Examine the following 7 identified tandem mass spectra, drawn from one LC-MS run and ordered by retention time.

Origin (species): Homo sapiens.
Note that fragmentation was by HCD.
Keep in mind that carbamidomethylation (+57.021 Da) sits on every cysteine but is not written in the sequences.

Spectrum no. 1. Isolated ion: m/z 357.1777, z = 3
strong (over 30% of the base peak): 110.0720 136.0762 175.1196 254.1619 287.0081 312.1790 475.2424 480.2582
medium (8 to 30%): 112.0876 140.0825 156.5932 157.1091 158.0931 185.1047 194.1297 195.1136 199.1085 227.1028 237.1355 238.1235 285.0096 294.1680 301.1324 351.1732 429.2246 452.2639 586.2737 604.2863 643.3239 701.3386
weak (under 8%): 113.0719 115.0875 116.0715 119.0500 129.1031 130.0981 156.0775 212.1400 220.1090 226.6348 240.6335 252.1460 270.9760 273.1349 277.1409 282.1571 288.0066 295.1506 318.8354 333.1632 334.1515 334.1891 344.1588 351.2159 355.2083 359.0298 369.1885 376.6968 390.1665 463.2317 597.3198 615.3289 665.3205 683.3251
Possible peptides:
1. DPRPEYHR (prob. 99%)
Modifications: none | Chemical formula: C46H68N16O14
Annotated peaks:
immonium H 110.0720
immonium R-NH3 112.0876
immonium Y 136.0762
y_2^2 156.5932
y_1-H2O 157.1091
y_1-NH3 158.0931
y_1 175.1196
int PE-CO 199.1085
int PE 227.1028
y_3^2 238.1235
int PR 254.1619
int YH-CO 273.1349
y_2-H2O 294.1680
y_2-NH3 295.1506
int YH 301.1324
y_2 312.1790
y_7^3 318.8354
y_5^2 351.1732
int PRP 351.2159
b_3 369.1885
int PEY 390.1665
y_6^2 429.2246
y_3 475.2424
int PRPE 480.2582
y_4-H2O 586.2737
y_4 604.2863
int PRPEY 643.3239
y_5-H2O 683.3251
y_5 701.3386

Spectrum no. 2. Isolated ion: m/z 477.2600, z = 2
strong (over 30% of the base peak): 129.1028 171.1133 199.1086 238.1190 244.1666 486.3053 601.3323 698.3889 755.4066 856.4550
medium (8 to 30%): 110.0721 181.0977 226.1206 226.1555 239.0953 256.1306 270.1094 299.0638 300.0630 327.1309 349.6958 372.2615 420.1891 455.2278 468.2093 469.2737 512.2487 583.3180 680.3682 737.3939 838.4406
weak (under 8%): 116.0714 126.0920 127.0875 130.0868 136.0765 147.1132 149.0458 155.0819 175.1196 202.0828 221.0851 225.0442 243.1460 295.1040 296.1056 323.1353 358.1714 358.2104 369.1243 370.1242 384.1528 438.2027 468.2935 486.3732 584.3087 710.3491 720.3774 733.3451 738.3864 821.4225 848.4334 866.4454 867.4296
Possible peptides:
1. PTGPN[Deamidated]NKPK (prob. 90%)
Modifications: deamidation on N5 | Chemical formula: C41H68N12O14
Annotated peaks:
int GP-CO 127.0875
y_1-H2O 129.1028
y_1-NH3 130.0868
y_1 147.1132
int GP 155.0819
a_2 171.1133
b_2-H2O 181.0977
b_2 199.1086
y_2-H2O 226.1555
b_3-H2O 238.1190
int NK 243.1460
y_2 244.1666
b_3 256.1306
int GPN[Deamidated] 270.1094
int PN[Deamidated]N 327.1309
y_6^2 349.6958
int N[Deamidated]NK 358.1714
y_3 372.2615
int GPN[Deamidated]N 384.1528
int PN[Deamidated]NK 455.2278
b_5 468.2093
y_4-H2O 468.2935
y_4-NH3 469.2737
y_4 486.3053
y_5-NH3 584.3087
y_5 601.3323
y_6 698.3889
b_7 710.3491
y_7-NH3 738.3864
y_7 755.4066
y_8-H2O 838.4406
y_8 856.4550

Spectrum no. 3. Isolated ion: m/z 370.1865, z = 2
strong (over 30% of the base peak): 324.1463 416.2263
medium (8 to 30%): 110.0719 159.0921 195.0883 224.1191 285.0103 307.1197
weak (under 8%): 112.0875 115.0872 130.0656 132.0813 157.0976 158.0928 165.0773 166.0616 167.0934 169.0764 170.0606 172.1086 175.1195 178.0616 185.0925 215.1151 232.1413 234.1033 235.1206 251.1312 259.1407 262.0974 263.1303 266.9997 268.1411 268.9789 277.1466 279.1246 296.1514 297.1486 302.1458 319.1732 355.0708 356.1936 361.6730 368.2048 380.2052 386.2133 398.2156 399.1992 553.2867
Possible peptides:
1. WHPSGR (prob. 99%)
Modifications: none | Chemical formula: C33H46N12O8
Annotated peaks:
immonium H 110.0719
immonium R-NH3 112.0875
int PS-CO 157.0976
y_1-NH3 158.0928
immonium W 159.0921
y_1 175.1195
int PS 185.0925
y_2-NH3 215.1151
y_2 232.1413
int HP 235.1206
y_5-H2O^2 268.1411
y_5^2 277.1466
a_2 296.1514
y_3-NH3 302.1458
y_3 319.1732
b_2 324.1463
prec-NH3^2 361.6730
y_4-H2O 398.2156
y_4-NH3 399.1992
y_4 416.2263
y_5 553.2867

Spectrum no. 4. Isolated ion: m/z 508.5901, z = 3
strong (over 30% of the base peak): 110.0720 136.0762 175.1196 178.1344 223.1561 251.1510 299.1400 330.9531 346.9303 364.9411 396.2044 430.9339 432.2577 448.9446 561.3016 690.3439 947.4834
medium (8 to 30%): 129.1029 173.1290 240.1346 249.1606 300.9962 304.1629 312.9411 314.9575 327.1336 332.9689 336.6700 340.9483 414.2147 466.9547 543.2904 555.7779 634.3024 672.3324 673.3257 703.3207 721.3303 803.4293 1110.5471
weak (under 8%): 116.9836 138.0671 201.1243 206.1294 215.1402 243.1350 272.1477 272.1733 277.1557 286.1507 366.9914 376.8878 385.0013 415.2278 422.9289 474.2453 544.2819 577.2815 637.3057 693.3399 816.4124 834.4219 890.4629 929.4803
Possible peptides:
1. HIYYGSLEEKER (prob. 99%)
Modifications: none | Chemical formula: C68H102N18O22
Annotated peaks:
immonium H 110.0720
immonium Y 136.0762
int SL-CO 173.1290
y_1 175.1196
int SL 201.1243
int LE-CO 215.1402
a_2 223.1561
int LE 243.1350
int IY-CO 249.1606
b_2 251.1510
y_4-H2O^2 272.1477
int IY 277.1557
y_2-H2O 286.1507
int YY-CO 299.1400
y_2 304.1629
int YY 327.1336
y_5-H2O^2 336.6700
b_3-H2O 396.2044
b_3 414.2147
y_3-NH3 415.2278
y_3 432.2577
y_8^2 474.2453
y_4-H2O 543.2904
y_9^2 555.7779
y_4 561.3016
b_4 577.2815
b_5 634.3024
y_10^2 637.3057
y_5-H2O 672.3324
y_5 690.3439
a_6 693.3399
b_6-H2O 703.3207
b_6 721.3303
y_6 803.4293
b_7-H2O 816.4124
b_7 834.4219
y_7 890.4629
y_8-H2O 929.4803
y_8 947.4834
y_9 1110.5471

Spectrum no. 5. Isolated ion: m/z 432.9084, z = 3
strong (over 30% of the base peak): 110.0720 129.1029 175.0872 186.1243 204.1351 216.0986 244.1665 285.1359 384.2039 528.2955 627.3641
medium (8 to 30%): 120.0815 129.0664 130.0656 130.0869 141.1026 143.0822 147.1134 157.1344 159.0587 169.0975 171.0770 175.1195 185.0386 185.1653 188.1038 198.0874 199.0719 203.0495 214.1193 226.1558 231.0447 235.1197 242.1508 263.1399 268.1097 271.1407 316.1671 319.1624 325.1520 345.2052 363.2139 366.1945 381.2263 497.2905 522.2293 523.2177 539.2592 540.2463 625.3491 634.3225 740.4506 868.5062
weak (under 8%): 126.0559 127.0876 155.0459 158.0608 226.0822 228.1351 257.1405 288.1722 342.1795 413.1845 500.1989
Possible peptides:
1. NTNVGAIVFHPK (prob. 99%)
Modifications: none | Chemical formula: C59H93N17O16
Annotated peaks:
immonium H 110.0720
immonium F 120.0815
y_1-H2O 129.1029
y_1-NH3 130.0869
y_1 147.1134
a_2 188.1038
b_2-H2O 198.0874
b_2-NH3 199.0719
b_2 216.0986
y_2-H2O 226.1558
int VGA 228.1351
int GAI 242.1508
y_2 244.1665
int NVG 271.1407
int NVGA 342.1795
y_3-H2O 363.2139
y_3 381.2263
int VFH 384.2039
int IVFH 497.2905
y_4 528.2955
b_6-H2O 539.2592
b_6-NH3 540.2463
y_5 627.3641
y_6 740.4506
y_8 868.5062

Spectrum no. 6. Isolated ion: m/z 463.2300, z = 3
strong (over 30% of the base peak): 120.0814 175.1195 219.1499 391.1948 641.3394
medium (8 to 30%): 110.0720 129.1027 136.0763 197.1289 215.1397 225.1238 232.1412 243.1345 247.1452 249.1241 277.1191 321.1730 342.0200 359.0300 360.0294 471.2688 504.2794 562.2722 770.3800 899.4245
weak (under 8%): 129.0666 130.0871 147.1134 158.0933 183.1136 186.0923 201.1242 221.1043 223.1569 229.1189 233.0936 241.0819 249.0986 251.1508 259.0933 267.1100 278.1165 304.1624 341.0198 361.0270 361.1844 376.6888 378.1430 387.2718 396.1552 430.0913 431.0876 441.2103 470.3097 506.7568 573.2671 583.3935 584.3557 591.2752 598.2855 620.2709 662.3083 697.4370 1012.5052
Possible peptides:
1. VFEIEEHISER (prob. 90%)
Modifications: none | Chemical formula: C61H94N16O21
Annotated peaks:
immonium H 110.0720
immonium F 120.0814
y_1-NH3 158.0933
y_1 175.1195
int IS-H2O 183.1136
int IS 201.1242
int EI-CO 215.1397
a_2 219.1499
int HI-CO 223.1569
int EI-H2O 225.1238
int EE-H2O 241.0819
int EI 243.1345
b_2 247.1452
int EH-H2O 249.0986
int FE-CO 249.1241
int HI 251.1508
int EE 259.0933
int EH 267.1100
int FE 277.1191
y_2 304.1624
y_5^2 321.1730
y_6-H2O^2 376.6888
int EEH-H2O 378.1430
y_3 391.1948
int EEH 396.1552
y_7-H2O^2 441.2103
y_4 504.2794
y_8^2 506.7568
y_9-H2O^2 562.2722
b_10-H2O^2 598.2855
y_5 641.3394
y_6 770.3800
y_7 899.4245
y_8 1012.5052

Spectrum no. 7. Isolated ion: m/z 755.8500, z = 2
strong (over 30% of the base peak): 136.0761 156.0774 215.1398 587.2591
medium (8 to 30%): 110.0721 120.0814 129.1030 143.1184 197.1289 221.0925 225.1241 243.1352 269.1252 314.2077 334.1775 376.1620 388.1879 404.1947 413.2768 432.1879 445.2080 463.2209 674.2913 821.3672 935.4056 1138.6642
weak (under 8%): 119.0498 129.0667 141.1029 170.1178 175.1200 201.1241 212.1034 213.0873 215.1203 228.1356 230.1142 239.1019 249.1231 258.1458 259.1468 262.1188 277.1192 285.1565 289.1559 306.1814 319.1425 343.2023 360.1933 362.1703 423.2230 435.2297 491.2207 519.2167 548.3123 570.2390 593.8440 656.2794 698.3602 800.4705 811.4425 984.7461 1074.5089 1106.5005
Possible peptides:
1. EIYGINFSPNGYH (prob. 99%)
Modifications: none | Chemical formula: C70H95N17O21
Annotated peaks:
immonium H 110.0721
immonium F 120.0814
immonium Y 136.0761
y_1 156.0774
int PN 212.1034
a_2 215.1398
int YG 221.0925
b_2-H2O 225.1241
int IN 228.1356
b_2 243.1352
int NF 262.1188
int PNG 269.1252
int GIN 285.1565
y_2 319.1425
int IYG 334.1775
y_3 376.1620
b_3-H2O 388.1879
int PNGY 432.1879
b_4-H2O 445.2080
b_4 463.2209
y_5-NH3 570.2390
y_5 587.2591
y_6-H2O 656.2794
y_6 674.2913
y_7 821.3672
y_8 935.4056